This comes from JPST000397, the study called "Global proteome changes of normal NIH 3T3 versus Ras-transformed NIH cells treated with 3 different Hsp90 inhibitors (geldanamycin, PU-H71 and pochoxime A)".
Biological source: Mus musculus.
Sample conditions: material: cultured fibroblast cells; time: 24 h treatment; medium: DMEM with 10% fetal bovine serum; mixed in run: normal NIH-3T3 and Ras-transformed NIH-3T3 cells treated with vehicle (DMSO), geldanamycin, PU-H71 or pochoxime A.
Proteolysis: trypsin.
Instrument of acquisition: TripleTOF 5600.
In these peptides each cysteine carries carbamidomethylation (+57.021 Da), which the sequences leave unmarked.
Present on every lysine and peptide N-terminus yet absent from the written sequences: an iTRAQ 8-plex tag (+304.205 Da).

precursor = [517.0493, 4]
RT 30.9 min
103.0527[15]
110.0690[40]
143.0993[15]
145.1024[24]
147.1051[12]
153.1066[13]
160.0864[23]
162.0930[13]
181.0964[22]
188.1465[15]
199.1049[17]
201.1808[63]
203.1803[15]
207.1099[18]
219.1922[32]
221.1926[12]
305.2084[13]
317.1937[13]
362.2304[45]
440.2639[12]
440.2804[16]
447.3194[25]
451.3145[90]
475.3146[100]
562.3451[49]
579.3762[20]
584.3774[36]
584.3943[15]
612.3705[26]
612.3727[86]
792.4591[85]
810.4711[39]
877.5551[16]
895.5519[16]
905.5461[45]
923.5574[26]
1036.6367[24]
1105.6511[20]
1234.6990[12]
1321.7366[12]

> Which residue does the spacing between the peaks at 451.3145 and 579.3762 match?
For a gap of 128.0617, the match is glutamine (Q), with residue mass 128.0586.

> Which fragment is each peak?
451.3145 is y1, 579.3762 is y2, 362.2304 is b1, 475.3146 is b2, 612.3727 is b3, 810.4711 is b5, 923.5574 is b6, 1036.6367 is b7, 792.4591 is b5-H2O, 905.5461 is b6-H2O, 1105.6511 is b8-H2O, 1234.6990 is b9-H2O, 1321.7366 is b10-H2O, 447.3194 is a2, 584.3774 is a3, 181.0964 is int(PT-H2O), 199.1049 is int(PT), 110.0690 is imm H, 305.2084 is intact tag

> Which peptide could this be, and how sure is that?
GIHPTIISESFQK
Confidence: 99%

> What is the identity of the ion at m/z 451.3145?
The ion observed at m/z 451.3145 is y1. It represents the last residue (K), charge 1+.

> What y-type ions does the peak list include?
y1 and y2.

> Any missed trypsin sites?
Zero.

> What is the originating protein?
T-complex protein 1 subunit delta (Cct4, P80315), residues 127 to 139.